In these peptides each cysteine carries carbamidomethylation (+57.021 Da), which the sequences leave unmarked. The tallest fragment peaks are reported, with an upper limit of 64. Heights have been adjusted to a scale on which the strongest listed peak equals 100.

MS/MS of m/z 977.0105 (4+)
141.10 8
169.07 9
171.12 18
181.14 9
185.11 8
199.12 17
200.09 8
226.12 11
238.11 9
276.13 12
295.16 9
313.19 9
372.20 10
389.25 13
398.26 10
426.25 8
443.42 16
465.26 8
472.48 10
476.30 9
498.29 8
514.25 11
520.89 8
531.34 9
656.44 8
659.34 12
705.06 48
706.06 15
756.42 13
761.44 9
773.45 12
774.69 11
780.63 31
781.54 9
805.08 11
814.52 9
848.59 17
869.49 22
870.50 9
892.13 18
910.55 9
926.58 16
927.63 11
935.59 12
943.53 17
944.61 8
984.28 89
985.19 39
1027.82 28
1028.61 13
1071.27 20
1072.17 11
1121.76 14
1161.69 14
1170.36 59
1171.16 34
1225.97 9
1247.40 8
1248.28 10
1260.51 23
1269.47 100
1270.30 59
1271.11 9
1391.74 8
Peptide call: QFIAAQNLGPASGLPTPTSSPSSSSLPSPLSPTPRPFGR
Conf.: 99%
Alternative assignments: none close
Modified residues: none; Chemical formula: C173H274N48O55; Precursor error: +0.3 ppm; Explained intensity: 58%; Backbone bonds with an ion: 20 of 38; Protein: Palladin (Palld, Q9ET54); Position in protein: 752-790; Neutral mass: 3904.013 Da; Residues whose order the peaks leave open: Q1-F2, L8-G9, A11-L14, P15-T16, P27-R35, P36-R39
Peak assignments:
* 276.13 = b2
* 372.20 = b3-NH3
* 389.25 = b3
* 476.30 = y4
* 514.25 = b5-NH3
* 520.89 = b10(2+)
* 531.34 = b5
* 656.44 = y12(2+) or y19(3+)
* 659.34 = b6
* 705.06 = y13(2+)
* 756.42 = b7-NH3
* 761.44 = y14(2+)
* 773.45 = b7
* 780.63 = y23(3+)
* 805.08 = y15(2+)
* 848.59 = y16(2+)
* 869.49 = b8-NH3
* 870.50 = b8-NH3 M+1
* 892.13 = y17(2+)
* 910.55 = y8-NH3
* 935.59 = y18(2+)
* 943.53 = b9
* 944.61 = b9 M+1
* 984.28 = y19(2+)
* 1027.82 = y20(2+)
* 1071.27 = y21(2+)
* 1121.76 = y22(2+)
* 1170.36 = y23(2+)
* 1269.47 = y25(2+)
* 1391.74 = y13-NH3

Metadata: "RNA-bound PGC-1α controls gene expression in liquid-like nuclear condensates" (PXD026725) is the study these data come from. The sample was prepared from Mus musculus. The study asks how the C-terminal domain of the transcriptional coactivator PGC-1α binds RNA and assembles protein complexes in muscle cells. Recombinant His-tagged PGC-1α CTD was used to pull down interacting proteins from C2C12 myotube nuclear extracts, with or without RNase treatment, against no-bait controls; TMT proteomics was also performed. Digestion protease: trypsin. Expect fragment mass errors of up to 0.5 m/z.